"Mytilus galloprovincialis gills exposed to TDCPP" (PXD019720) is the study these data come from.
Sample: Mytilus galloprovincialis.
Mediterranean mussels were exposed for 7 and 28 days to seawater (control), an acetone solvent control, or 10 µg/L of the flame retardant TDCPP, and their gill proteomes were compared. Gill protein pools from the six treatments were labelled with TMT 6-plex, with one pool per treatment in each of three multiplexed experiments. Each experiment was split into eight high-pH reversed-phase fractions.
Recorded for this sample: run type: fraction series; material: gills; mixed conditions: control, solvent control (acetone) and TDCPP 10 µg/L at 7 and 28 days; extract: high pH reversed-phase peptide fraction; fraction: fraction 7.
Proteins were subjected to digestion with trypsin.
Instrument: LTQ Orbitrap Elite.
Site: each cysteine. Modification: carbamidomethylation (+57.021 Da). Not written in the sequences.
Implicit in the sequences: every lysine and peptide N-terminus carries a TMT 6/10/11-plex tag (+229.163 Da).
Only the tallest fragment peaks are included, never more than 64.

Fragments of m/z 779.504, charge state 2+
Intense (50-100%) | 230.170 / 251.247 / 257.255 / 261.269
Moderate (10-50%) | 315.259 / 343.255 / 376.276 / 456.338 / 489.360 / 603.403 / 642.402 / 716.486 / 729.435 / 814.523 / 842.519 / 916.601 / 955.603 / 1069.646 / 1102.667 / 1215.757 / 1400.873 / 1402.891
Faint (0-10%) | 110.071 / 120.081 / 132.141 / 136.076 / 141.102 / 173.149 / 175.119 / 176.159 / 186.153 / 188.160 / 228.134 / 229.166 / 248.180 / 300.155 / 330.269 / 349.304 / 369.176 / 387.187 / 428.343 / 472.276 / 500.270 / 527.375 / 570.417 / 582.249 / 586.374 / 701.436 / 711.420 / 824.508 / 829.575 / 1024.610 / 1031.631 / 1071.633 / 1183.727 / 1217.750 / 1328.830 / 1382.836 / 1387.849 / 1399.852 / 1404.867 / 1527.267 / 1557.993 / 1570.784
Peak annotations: [(376.276, "y1 +K"), (489.360, "y2 +L"), (603.403, "y3 +N"), (716.486, "y4 +L"), (829.575, "y5 +I"), (916.601, "y6 +S"), (1031.631, "y7 +D"), (1102.667, "y8 +A"), (1215.757, "y9 +I"), (343.255, "b1 +I"), (456.338, "b2 +I"), (527.375, "b3 +A"), (642.402, "b4 +D"), (729.435, "b5 +S"), (842.519, "b6 +I"), (955.603, "b7 +L"), (1069.646, "b8 +N"), (586.374, "y3-NH3"), (711.420, "b5-H2O"), (824.508, "b6-H2O"), (315.259, "a1"), (428.343, "a2"), (701.436, "a5"), (814.523, "a6"), (1557.993, "parent"), (228.134, "internal LN"), (300.155, "internal IAD"), (387.187, "internal IADS"), (230.170, "cleaved tag")]
Ranked matches:
1) IIADSILNLK	99%
Modified residues: only the fixed ones | Molecular formula: C66[13C]8H130N14[15N]2O19 | Explained intensity: 55% | Bonds covered: 9 of 9 | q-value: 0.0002 | Species: Mytilus galloprovincialis | Precursor neutral mass: 1556.993 Da